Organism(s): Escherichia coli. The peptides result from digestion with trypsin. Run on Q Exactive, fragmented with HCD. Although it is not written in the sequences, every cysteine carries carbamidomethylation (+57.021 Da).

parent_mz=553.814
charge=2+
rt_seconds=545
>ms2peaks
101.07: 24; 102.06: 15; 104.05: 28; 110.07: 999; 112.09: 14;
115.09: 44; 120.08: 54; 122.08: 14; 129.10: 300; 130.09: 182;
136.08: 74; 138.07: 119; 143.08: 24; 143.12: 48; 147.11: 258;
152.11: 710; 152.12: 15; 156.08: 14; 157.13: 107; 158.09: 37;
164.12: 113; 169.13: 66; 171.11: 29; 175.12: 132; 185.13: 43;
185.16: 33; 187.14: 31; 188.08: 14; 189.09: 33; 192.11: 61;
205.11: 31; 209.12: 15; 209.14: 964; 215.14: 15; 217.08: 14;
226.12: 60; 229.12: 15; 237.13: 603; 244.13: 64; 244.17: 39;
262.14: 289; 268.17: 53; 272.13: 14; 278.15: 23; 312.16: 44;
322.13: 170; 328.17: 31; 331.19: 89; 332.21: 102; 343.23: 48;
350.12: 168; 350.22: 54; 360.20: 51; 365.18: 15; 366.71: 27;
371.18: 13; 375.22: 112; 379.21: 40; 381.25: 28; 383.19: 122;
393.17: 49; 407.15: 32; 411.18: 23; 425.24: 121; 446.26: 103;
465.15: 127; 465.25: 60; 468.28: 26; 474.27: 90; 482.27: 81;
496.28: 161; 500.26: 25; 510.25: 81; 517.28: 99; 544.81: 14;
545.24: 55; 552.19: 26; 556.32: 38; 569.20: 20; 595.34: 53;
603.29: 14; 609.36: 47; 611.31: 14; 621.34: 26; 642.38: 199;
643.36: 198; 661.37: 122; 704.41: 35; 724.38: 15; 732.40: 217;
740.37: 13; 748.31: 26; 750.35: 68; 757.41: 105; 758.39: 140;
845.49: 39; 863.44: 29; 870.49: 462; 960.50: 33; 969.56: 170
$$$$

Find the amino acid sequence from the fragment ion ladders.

The precursor's neutral mass is 1105.613 Da, given m/z 553.814 and charge 2+.

The y ladder begins at 19.018 (water plus a proton) and is read from the C-terminus:
y1 147.11: +128.09 = K
y2 262.14: +115.03 = D
y3 375.22: +113.08 = L/I
y4 446.26: +71.04 = A
y ion 642.38: +196.12 = a gap consistent with P + V
y ion 757.41: +115.03 = D
y ion 870.49: +113.08 = L/I
y ion 969.56: +99.07 = V
Mass difference, last y ion to MH+: 137.06 = H

Reading the b ions from the N-terminus, with a proton (1.007) as the start:
b2 237.13: +236.12 = a gap consistent with H + V
b3 350.22: +113.09 = L/I
b4 465.25: +115.03 = D
b ion 661.37: +196.12 = a gap consistent with P + V
b ion 732.40: +71.03 = A
b ion 845.49: +113.09 = L/I
Gap from the last b ion to MH+ - H2O: 243.12 = a gap consistent with D + K, or G + W, or R + S

What the steps support is HVLD(196.12 Da)ALDK; they leave the rest open. Each L may be isoleucine.

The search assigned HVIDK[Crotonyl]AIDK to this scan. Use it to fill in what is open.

Gap 196.12 -> K[Crotonyl] (196.121)
The peptide's calculated mass is 1105.613 Da.

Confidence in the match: secure
Peak assignments: 110.07 Imm-H; 129.10 y1-H2O; 130.09 y1-NH3; 147.11 y1; 157.13 internal AI-CO; 185.13 internal AI; 209.14 a2; 229.12 internal ID; 237.13 b2; 244.13 y2-H2O; 262.14 y2; 268.17 internal K[Crotonyl]A; 312.16 internal DK[Crotonyl]; 331.19 b5^2; 332.21 b3-H2O; 350.22 b3; 366.71 b6^2; 375.22 y3; 379.21 y6^2; 381.25 internal K[Crotonyl]AI; 383.19 internal DK[Crotonyl]A; 425.24 internal IDK[Crotonyl]; 446.26 y4; 465.25 b4; 496.28 internal IDK[Crotonyl]A; 544.81 parent-H2O^2; 642.38 y5; 643.36 b5-H2O; 661.37 b5; 704.41 a6; 732.40 b6; 757.41 y6; 845.49 b7; 870.49 y7; 969.56 y8